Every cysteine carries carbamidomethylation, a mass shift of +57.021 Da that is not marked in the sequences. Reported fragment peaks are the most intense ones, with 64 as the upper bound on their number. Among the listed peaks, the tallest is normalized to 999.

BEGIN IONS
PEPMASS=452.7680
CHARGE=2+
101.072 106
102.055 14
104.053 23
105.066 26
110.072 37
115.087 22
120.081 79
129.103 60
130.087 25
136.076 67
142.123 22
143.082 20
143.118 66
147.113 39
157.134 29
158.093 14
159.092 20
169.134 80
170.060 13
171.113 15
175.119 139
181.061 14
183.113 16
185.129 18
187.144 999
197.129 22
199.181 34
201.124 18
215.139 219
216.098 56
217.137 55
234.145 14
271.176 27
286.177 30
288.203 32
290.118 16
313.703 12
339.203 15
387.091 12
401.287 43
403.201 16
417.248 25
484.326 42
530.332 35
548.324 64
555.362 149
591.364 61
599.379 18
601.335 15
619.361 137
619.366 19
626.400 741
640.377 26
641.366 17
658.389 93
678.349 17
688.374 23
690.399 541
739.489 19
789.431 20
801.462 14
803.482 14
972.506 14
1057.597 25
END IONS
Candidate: TLAAM[Oxidation]LIR
Confidence: confident, 99%
Modifications: oxidation on M5
Chemical formula: C39H73N11O11S
Precursor error: +0.3 ppm
Share of listed intensity explained: 72%
Bonds covered: 7 of 7
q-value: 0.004
Source protein: Bifunctional ligase/repressor BirA (birA, P06709)
Organism: Escherichia coli
Order taken from the database: none
Identified fragments: 104.053 M immonium, 115.087 internal AA-CO, 143.082 internal AA, 157.134 internal LA-CO, 158.093 y(1)-NH3+, 175.119 y(1)+, 185.129 internal LA, 187.144 a(2)+, 197.129 b(2)-H2O+, 215.139 b(2)+, 271.176 y(2)-NH3+, 286.177 b(3)+, 288.203 y(2)+, 290.118 internal AAM[Oxidation], 339.203 b(4)-H2O+, 401.287 y(3)+, 403.201 internal LAAM[Oxidation], 484.326 y(4)-CH4SO+, 548.324 y(4)+, 555.362 y(5)-CH4SO+, 619.361 y(5)+, 626.400 y(6)-CH4SO+, 690.399 y(6)+, 739.489 y(7)-CH4SO+, 803.482 y(7)+

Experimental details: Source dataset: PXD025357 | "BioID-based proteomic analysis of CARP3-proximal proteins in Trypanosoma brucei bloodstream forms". The material is from Trypanosoma brucei. Proteolysis: trypsin. MS instrument: Q Exactive. The software merged each recognised isotope cluster into one peak at charge 1.